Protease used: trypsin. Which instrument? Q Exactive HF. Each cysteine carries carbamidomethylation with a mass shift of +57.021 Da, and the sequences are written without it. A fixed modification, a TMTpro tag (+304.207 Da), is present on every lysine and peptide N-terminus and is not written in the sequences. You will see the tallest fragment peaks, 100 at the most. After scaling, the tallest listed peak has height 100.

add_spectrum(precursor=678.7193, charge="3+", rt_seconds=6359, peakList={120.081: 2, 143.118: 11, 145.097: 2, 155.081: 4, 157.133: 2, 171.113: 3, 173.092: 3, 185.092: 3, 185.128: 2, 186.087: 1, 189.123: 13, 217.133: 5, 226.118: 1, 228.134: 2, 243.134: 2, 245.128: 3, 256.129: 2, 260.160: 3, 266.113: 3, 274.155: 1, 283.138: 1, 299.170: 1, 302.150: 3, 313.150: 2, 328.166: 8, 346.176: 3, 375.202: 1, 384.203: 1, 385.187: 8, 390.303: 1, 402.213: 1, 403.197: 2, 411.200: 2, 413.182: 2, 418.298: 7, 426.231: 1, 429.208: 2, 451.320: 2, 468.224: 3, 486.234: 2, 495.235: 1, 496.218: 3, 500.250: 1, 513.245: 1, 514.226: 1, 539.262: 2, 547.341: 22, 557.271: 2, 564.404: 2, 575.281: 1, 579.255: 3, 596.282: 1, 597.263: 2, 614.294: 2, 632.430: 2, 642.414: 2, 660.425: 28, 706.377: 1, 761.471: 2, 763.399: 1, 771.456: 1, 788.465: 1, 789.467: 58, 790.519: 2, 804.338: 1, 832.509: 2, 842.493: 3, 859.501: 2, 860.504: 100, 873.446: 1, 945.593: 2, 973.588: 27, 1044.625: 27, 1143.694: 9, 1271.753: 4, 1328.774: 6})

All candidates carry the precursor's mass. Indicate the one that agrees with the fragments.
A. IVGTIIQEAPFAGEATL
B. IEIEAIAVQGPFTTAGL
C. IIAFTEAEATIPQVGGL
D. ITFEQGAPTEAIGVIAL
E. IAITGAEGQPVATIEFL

The answer is B. Matching b and y ions: 1 for A, 14 for B, 2 for C, 1 for D and 1 for E.

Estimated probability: 99%
Fragment assignments: {"189.123": "y2", "260.160": "y3", "706.377": "y7", "763.399": "y8", "418.298": "b1", "547.341": "b2", "660.425": "b3", "789.467": "b4", "860.504": "b5", "973.588": "b6", "1044.625": "b7", "1143.694": "b8", "1271.753": "b9", "1328.774": "b10", "171.113": "y2-H2O", "873.446": "y9-H2O", "642.414": "b3-H2O", "771.456": "b4-H2O", "842.493": "b5-H2O", "390.303": "a1", "632.430": "a3", "761.471": "a4", "832.509": "a5", "945.593": "a6", "145.097": "TA-CO internal", "155.081": "GP internal", "157.133": "AI-CO internal", "173.092": "TA internal", "185.128": "AI internal", "186.087": "QG internal", "217.133": "PF-CO internal", "228.134": "VQ internal", "243.134": "EI internal", "245.128": "PF internal", "283.138": "QGP internal", "299.170": "AVQ internal", "302.150": "GPF internal", "328.166": "PFT-H2O internal", "346.176": "PFT internal", "403.197": "GPFT internal", "575.281": "PFTTAG internal", "120.081": "F immonium"}